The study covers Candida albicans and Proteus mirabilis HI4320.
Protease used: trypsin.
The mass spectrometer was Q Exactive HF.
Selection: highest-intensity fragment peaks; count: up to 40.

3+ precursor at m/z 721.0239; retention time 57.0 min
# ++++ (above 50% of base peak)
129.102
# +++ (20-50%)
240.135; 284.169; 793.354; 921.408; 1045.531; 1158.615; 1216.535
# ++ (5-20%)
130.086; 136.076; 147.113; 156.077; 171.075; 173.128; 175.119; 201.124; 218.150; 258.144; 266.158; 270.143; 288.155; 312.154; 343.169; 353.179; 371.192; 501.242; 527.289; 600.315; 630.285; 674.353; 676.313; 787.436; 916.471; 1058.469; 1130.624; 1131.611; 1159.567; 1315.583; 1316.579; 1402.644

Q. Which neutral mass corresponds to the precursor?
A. 2160.050 Da, from (m/z − 1.00728) × 3.

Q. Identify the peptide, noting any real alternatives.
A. KESLSTLSVGTHQYEYYR - 0.99

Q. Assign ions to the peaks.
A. y1 at 175.119, y3 at 501.242, y4 at 630.285, y5 at 793.354, y6 at 921.408, y7 at 1058.469, y9 at 1216.535, y10 at 1315.583, y11 at 1402.644, b2 at 258.144, b2-H2O at 240.135, b5-H2O at 527.289, internal SLS-H2O at 270.143, internal SLS at 288.155, imm. Y at 136.076, y10 13C at 1316.579